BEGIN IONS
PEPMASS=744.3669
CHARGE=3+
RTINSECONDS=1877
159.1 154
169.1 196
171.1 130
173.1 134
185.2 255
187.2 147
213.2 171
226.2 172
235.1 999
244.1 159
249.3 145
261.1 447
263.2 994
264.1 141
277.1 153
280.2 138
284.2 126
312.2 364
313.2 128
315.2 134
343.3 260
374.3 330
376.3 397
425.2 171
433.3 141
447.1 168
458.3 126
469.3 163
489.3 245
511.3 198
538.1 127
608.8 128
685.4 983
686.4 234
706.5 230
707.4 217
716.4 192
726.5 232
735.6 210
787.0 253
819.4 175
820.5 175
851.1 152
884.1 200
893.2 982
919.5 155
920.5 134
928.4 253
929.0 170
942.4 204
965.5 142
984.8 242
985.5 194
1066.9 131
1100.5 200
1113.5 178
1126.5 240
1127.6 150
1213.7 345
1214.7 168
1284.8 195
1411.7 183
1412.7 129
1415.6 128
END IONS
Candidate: VYLAPDGTSAEYGSIPVDINK + a sodium ion in place of a proton (+21.982 Da) (site open)
Estimated confidence: probable
Fragment matches: 261.1 = y_2, 374.3 = y_3, 489.3 = y_4, 685.4 = y_6, 343.3 = y_6 2+, 942.4 = y_9, 787.0 = y_15 2+, 893.2 = y_17 2+, 928.4 = y_18 2+, 1066.9 = y_20 2+, 263.2 = b_2, 376.3 = b_3, 716.4 = b_7, 1126.5 = b_11, 244.1 = y_2-NH3, 884.1 = y_17-H2O 2+, 919.5 = y_18-H2O 2+, 1415.6 = b_14-H2O, 235.1 = a_2, 686.4 = y_6 isotope, 1127.6 = b_11 isotope

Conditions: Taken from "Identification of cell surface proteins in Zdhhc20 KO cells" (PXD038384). The material is from Mus musculus. Sample conditions: material: pancreatic cancer cells; genotype: wild type (parental); extract: cell surface biotinylation enrichment. Proteins were cut into peptides with trypsin. The instrument was Orbitrap Fusion Lumos, and the fragmentation method was HCD. Fragment m/z values are accurate only to about 0.5.